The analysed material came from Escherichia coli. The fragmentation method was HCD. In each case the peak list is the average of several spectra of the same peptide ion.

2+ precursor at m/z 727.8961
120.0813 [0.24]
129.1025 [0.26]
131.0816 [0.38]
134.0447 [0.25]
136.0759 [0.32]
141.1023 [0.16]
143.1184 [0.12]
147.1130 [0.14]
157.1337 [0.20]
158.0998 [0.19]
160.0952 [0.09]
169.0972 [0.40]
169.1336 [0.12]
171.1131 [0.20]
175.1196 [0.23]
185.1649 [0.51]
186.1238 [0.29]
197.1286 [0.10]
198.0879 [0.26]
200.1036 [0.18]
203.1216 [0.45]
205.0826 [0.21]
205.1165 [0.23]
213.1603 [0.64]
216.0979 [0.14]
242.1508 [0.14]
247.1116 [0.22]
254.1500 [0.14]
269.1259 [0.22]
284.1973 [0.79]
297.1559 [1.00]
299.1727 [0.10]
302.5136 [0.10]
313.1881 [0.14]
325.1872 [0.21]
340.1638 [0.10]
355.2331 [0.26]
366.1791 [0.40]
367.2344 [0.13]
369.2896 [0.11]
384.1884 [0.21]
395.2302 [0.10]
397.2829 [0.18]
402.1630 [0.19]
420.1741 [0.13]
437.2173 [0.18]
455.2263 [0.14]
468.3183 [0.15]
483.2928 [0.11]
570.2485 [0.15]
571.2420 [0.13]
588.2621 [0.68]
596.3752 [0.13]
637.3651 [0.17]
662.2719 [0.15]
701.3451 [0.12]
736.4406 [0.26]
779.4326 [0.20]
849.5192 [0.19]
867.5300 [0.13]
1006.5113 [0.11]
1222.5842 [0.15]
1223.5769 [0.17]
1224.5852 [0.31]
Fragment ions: 134.04 y1; 185.16 a2; 205.08 y2; 213.16 b2; 284.20 b3; 297.16 int(PAQ); 313.19 int(LAQ); 355.23 int(VALA); 369.29 a4; 384.19 int(PAQS); 397.28 b4; 402.16 y4-H2O; 420.17 y4; 455.23 int(PAQSA); 468.32 b5; 570.25 y6-H2O; 571.24 y6-NH3; 588.26 y6; 596.38 b6; 701.35 y7; 736.44 b8-H2O; 849.52 b9-H2O; 867.53 b9
Sequences that fit:
1. LVALAQGTLPAQSAD, 99%
Modifications: none
Molecular formula: C63H107N17O22
Intensity explained: 45%